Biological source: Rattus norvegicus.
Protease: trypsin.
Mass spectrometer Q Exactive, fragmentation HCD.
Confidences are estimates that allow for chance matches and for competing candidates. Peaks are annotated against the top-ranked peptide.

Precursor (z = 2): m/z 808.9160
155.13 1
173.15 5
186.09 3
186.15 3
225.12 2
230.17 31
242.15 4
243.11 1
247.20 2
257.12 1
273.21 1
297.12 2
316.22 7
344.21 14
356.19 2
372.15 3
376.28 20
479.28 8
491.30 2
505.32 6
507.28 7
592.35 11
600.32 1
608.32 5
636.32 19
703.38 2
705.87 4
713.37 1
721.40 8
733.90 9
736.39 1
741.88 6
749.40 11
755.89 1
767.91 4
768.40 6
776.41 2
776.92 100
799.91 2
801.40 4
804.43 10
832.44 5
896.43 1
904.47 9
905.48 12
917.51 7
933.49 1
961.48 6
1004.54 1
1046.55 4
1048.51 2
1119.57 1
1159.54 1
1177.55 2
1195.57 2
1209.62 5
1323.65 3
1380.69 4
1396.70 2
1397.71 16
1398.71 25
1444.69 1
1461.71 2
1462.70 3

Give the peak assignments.
m/z 376.28: y1
m/z 505.32: y2
m/z 592.35: y3
m/z 721.40: y4
m/z 344.21: b1
m/z 507.28: b2
m/z 636.32: b3
m/z 749.40: b4
m/z 896.43: b5
m/z 703.38: y4-18
m/z 804.43: y5-64
m/z 917.51: y6-64
m/z 1046.55: y7-64
m/z 1209.62: y8-64
m/z 832.44: b5-64
m/z 961.48: b6-64
m/z 1048.51: b7-64
m/z 1177.55: b8-64
m/z 316.22: a1
m/z 479.28: a2
m/z 608.32: a3
m/z 776.92: p-64(2+)
m/z 799.91: p-18(2+)
m/z 230.17: tag ion

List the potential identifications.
{"[TMT6plex]-NYELM[Oxidation]ESEK[TMT6plex]": "99%"}